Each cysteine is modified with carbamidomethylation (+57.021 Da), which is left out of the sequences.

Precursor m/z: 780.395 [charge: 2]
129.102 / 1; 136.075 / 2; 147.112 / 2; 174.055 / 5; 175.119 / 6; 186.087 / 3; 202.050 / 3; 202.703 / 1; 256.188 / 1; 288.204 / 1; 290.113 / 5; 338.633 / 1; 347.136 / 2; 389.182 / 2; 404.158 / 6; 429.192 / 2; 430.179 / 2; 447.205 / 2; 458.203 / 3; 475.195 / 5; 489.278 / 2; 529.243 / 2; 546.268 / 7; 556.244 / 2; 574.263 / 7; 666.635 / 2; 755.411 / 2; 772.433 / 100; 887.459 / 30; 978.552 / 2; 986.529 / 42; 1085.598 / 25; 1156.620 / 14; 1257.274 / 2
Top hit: GGAW[Dioxidation]AVVDPSVNSLR
P(correct): 90%
PTMs: dioxidation on W4 | From protein: Acetyl-CoA carboxylase isoform X1 (LOC113498903, A0A7E5W2N9) | Protein positions: 2125-2139 | Neutral mass: 1558.775 Da | Stretches of unproven order: G1-A3, P9-V11, N12-S13
Peaks accounted for: {"175.119": "y1", "186.087": "b3", "288.204": "y2", "290.113": "int(AW[Dioxidation])", "347.136": "int(GAW[Dioxidation])", "389.182": "int(W[Dioxidation]AV)", "404.158": "b4", "475.195": "b5", "489.278": "y4", "546.268": "a6", "574.263": "b6", "755.411": "y7-NH3", "772.433": "y7", "887.459": "y8", "986.529": "y9", "1085.598": "y10"}

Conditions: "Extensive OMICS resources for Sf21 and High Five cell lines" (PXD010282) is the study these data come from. Species listed for the study: Spodoptera frugiperda and Trichoplusia ni. Conditions of this sample: strain: High Five; material: cells; extract: tryptic peptides, high pH reversed-phase prefractionated; method: MaxQuant Andromeda peak list, HCD FTMS. Proteins were cut into peptides with trypsin. The peak lists were processed by MaxQuant, which moves fragments of known charge to their 1+ m/z.